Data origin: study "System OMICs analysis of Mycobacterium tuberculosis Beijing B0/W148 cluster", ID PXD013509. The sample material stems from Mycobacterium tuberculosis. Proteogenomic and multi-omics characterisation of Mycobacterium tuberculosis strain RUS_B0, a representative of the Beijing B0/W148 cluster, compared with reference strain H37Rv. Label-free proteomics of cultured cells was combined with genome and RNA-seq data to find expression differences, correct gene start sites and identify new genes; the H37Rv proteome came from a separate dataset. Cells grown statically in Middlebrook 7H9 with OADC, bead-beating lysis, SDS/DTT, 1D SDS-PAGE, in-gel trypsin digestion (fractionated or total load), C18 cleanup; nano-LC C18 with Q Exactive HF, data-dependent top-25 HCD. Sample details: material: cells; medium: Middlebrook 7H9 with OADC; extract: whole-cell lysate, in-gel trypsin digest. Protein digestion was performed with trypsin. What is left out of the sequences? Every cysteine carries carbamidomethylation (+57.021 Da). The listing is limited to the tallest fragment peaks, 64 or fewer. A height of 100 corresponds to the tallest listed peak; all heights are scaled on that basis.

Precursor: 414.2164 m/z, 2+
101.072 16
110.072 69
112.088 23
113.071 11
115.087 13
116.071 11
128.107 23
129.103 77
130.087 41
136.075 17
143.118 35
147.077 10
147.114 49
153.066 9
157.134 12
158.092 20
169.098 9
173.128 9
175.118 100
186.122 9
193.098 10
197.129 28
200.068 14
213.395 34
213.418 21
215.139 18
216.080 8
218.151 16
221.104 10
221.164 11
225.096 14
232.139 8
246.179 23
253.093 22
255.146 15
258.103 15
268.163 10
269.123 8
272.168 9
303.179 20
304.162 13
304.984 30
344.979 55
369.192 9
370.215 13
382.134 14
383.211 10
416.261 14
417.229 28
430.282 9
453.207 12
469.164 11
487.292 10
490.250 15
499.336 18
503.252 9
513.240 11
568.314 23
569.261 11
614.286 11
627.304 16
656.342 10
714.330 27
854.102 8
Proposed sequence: LSHDEVK (99%)
Elemental formula: C35H58N10O13
Monoisotopic mass: 826.4185 Da
Error: -0.3 ppm
Share of listed intensity explained: 29%
Bonds covered: 6 of 6
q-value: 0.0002
Protein match: Chain A, Solution Structure Of the member Of The Duf3349 Superfamily (A4S10_00576, A0A045J4C5)
Residues: 36-42
Species: Mycobacterium tuberculosis
Observed mass: 826.418 Da
Order not shown by the fragments: none
Peak annotations:
| m/z | ion |
|---|---|
| 147.114 | y1 |
| 246.179 | y2 |
| 490.250 | y4 |
| 627.304 | y5 |
| 714.330 | y6 |
| 453.207 | b4 |
| 129.103 | y1-H2O |
| 130.087 | y1-NH3 |
| 173.128 | a2 |
| 382.134 | internal HDE |
| 469.164 | internal SHDE |
| 110.072 | imm. H |